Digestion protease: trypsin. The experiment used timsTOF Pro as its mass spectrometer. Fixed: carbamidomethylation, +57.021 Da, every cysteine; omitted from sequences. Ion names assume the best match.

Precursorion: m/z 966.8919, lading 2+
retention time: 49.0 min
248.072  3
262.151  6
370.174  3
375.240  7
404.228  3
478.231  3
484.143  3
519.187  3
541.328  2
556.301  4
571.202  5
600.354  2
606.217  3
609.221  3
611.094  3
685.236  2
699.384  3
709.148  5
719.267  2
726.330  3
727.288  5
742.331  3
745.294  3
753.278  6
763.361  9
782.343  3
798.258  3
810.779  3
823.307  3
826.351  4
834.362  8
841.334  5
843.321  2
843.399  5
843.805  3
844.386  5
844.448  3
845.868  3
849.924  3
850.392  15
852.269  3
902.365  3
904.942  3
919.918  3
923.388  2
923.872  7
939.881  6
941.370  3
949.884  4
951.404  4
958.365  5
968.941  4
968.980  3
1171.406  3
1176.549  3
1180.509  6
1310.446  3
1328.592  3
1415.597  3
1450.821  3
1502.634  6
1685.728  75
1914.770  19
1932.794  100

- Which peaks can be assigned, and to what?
  y2 262.151, y3 375.240, y6 763.361, y7 850.392, y10 1180.509, y15 1685.728, y16^2+ 923.388, b2 248.072, b5 519.187, b6 606.217, y15-18^2+ 834.362, precursor 1932.794

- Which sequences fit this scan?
    SCPSSSFSQDSPMCLSR, probability 0.99

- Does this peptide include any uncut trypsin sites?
  No missed cleavages.